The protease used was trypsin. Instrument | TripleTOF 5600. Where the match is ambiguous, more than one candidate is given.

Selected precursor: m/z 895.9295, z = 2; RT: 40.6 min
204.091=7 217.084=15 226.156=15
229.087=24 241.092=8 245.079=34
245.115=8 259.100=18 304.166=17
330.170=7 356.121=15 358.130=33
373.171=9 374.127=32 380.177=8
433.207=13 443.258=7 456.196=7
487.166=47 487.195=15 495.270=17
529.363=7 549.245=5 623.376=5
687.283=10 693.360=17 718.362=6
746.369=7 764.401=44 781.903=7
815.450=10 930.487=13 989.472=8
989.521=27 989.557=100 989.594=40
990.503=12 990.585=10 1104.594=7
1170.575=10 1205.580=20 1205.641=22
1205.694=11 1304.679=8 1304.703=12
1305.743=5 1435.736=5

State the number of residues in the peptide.
It contains 15 residues.

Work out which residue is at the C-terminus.
R = arginine.

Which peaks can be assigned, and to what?
internal-TD	217.08
internal-PK	226.16
b2	229.09
internal-DE	245.08
internal-EE	259.10
y2	304.17
internal-EVT	330.17
b3	358.13
internal-DEE	374.13
y3	433.21
b4	487.17
y8^2	495.27
b6	687.28
y5	693.36
y6-H2O	746.37
y6	764.40
y13^2	781.90
y8	989.56
y9	1104.59
y10	1205.64
y11	1304.68

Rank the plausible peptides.
  (ac)-ADEEVTDPKAFLEER (secure)

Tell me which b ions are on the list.
b2, b3, b4 and b6.